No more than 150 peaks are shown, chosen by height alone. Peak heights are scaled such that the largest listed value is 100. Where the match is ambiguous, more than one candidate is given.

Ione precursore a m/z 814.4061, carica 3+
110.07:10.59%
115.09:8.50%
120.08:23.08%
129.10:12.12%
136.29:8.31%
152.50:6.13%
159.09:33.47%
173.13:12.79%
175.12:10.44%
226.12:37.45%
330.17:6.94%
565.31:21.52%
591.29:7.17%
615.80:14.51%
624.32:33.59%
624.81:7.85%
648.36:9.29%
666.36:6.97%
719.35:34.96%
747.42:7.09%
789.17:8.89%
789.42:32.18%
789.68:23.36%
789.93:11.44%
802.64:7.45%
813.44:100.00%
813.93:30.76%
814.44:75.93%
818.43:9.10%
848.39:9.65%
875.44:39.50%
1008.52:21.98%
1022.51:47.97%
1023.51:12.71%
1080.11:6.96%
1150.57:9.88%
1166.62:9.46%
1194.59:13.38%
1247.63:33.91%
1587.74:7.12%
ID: TNHLVTVEGGWPQFGVGAEICAR
Conf.: confident, 99%
Not ruled out: none in contention
Precursor error: +0.3 ppm
Matched intensity: 54%
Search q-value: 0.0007
Measured neutral mass: 2440.196 Da
Order not fixed by the main ion series: T1-V5, V7-G10, G17-A18, E19-A22
Fragment annotation: 175.12 = y1 +R, 591.29 = y5, 719.35 = y7 +GA, 818.43 = y8 +V, 875.44 = y9 +G, 1022.51 = y10 +F, 1150.57 = y11 +Q, 1247.63 = y12 +P, 624.32 = y12++, 565.31 = b5, 666.36 = b6 +T, 1008.52 = b10, 1194.59 = b11 +W, 615.80 = y12-NH3++, 648.36 = b6-H2O, 747.42 = b7-H2O, 226.12 = int(PQ), 330.17 = int(TVE), 110.07 = imm(H), 120.08 = imm(F), 159.09 = imm(W), 1023.51 = y10 13C

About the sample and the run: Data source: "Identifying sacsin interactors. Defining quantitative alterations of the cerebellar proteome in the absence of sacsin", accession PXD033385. Organisms in this study: Homo sapiens and Mus musculus. Conditions of this sample: strain: C57BL/6; material: cerebellum; genotype: wild type; extract: whole tissue lysate (8 M urea); method: Orbitrap Exploris 480. The protease here was trypsin. For these spectra the fragmentation method was HCD.